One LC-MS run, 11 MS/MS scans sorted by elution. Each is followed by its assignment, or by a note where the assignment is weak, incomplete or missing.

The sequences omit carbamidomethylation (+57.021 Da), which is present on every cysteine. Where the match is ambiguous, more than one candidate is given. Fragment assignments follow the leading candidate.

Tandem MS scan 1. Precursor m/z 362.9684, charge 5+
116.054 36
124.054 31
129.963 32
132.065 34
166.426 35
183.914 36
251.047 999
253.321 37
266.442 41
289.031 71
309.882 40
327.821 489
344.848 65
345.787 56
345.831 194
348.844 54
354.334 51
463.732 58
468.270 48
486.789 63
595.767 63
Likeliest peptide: none found

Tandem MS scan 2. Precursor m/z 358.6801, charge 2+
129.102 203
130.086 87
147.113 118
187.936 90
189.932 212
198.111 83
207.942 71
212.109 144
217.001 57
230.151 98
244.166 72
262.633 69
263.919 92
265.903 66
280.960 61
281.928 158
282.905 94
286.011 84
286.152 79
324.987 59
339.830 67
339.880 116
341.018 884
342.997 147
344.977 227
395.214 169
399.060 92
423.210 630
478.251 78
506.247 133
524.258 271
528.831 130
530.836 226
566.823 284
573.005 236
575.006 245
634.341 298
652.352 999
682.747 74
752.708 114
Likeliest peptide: no peptide assigned

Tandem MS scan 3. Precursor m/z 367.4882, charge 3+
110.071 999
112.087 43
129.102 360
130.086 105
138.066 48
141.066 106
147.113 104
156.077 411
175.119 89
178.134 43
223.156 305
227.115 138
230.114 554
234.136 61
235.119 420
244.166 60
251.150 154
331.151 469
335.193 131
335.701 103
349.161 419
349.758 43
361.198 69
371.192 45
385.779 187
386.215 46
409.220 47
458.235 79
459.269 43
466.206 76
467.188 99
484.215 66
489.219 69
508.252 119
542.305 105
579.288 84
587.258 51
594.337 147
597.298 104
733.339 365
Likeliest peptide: no peptide assigned

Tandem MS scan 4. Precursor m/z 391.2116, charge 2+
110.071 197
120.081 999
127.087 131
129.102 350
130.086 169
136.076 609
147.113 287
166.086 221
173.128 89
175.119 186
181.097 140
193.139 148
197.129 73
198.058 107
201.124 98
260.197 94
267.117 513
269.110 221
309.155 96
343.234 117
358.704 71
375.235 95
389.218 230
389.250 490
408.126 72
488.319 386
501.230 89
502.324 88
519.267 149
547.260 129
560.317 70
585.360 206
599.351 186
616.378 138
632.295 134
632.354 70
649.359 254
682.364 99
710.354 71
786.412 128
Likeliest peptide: no confident match

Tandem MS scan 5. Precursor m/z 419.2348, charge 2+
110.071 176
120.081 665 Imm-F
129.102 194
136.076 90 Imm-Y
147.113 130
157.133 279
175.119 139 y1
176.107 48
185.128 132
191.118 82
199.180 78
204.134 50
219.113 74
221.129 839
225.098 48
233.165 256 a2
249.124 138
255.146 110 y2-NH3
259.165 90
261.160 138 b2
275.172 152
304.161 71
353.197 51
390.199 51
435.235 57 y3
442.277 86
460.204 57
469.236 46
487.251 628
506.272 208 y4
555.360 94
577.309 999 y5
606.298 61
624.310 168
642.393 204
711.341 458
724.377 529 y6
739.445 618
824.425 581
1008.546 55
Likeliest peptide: IFAAYPR (90%)
Mods: none
Elemental formula: C41H60N10O9
Precursor mass error: +0.7 ppm
Matched intensity: 36%
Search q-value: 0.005
Stretches of unproven order: Y5-P6
Probably mixed in: TFAIISHPDAGK/3 at m/z 419.56, with 147.113 y1, 204.134 y2, 249.124 b2, 275.172 y3, 390.199 y4, 487.251 y5, 624.310 y6, 711.341 y7, 824.425 y8, 1008.546 y10

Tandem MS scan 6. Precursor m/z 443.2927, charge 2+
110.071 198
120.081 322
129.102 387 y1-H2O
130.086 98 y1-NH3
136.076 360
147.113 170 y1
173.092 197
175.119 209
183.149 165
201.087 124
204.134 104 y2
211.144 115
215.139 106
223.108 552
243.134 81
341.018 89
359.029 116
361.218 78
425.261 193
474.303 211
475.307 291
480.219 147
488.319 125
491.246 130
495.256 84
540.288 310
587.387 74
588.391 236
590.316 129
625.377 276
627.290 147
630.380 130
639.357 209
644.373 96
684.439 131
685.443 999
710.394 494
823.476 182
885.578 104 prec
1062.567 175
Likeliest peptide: KLDLLVGK (45%)
Probably mixed in: SYQEIAVDLHR/3 at m/z 444.23, with 175.119 y1, 425.261 y3, 540.288 y4, 639.357 y5, 710.394 y6, 823.476 y7

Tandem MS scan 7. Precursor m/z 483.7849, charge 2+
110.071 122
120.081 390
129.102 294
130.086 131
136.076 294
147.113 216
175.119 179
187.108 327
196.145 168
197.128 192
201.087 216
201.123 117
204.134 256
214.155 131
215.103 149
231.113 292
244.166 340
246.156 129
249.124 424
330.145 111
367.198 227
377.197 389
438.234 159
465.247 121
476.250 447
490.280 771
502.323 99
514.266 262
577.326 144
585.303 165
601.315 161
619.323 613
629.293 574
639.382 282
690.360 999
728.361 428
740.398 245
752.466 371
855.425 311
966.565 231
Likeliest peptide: none found

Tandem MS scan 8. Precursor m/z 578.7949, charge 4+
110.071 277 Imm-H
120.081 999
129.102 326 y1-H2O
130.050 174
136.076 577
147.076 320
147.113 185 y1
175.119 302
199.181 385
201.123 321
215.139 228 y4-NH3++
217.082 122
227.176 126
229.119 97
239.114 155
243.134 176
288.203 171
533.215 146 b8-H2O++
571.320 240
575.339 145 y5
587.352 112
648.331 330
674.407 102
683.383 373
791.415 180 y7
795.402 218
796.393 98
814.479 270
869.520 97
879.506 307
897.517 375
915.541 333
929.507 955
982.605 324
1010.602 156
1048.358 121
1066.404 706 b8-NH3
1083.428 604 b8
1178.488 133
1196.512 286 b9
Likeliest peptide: QCHQREEDILVLSEESVLK (90%)
Mods: only the fixed ones
Elemental formula: C97H162N28O35S
Precursor mass error: +1.2 ppm
Matched intensity: 27%
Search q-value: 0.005
Stretches of unproven order: Q1-D8, L10-L12, S13-E14, E15-L18

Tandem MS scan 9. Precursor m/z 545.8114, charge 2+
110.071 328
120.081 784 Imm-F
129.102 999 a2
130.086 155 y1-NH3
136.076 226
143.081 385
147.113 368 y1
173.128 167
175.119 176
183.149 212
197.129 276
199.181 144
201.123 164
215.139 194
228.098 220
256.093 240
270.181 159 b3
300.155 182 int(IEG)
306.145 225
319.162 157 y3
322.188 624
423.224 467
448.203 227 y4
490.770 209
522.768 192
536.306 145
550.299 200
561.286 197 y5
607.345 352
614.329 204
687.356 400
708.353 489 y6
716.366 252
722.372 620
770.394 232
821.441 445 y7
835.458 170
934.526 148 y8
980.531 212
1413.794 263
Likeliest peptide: GVILFIEGDK (99%)
Mods: none
Elemental formula: C51H83N11O15
Precursor mass error: +1.1 ppm
Matched intensity: 37%
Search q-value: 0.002
Stretches of unproven order: G1-V2, G8-D9

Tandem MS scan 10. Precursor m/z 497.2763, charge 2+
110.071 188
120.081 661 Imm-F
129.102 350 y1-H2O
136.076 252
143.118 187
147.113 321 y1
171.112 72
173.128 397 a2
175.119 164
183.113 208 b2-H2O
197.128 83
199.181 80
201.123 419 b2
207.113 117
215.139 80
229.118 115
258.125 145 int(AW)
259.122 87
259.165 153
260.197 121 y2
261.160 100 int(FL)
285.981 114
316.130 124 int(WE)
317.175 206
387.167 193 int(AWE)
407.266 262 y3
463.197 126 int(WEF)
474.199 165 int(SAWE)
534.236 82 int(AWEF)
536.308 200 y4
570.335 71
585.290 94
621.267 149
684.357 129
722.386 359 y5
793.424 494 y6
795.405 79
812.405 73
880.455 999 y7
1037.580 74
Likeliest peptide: LSAWEFLK (98%)
Mods: none
Elemental formula: C49H72N10O12
Precursor mass error: +5.0 ppm
Matched intensity: 69%
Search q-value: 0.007
Stretches of unproven order: none

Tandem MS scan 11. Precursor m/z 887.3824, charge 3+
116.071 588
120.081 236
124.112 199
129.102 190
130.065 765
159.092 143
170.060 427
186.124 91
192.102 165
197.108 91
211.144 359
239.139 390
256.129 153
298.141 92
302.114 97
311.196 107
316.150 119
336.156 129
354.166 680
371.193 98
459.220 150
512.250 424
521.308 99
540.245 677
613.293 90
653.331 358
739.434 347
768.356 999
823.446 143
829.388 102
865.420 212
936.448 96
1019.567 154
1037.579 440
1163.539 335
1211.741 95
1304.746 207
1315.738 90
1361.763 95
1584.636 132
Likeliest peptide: no peptide assigned

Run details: Sonication lysis, ultracentrifugation into soluble and membrane fractions, RapiGest, reduction/alkylation, Trypsin/LysC digestion, C18 stage tip; nanoLC C18 150 min gradient on Orbitrap Exploris 480, DDA top10 HCD. The sample was digested using trypsin. Analysis was carried out on Orbitrap Exploris 480.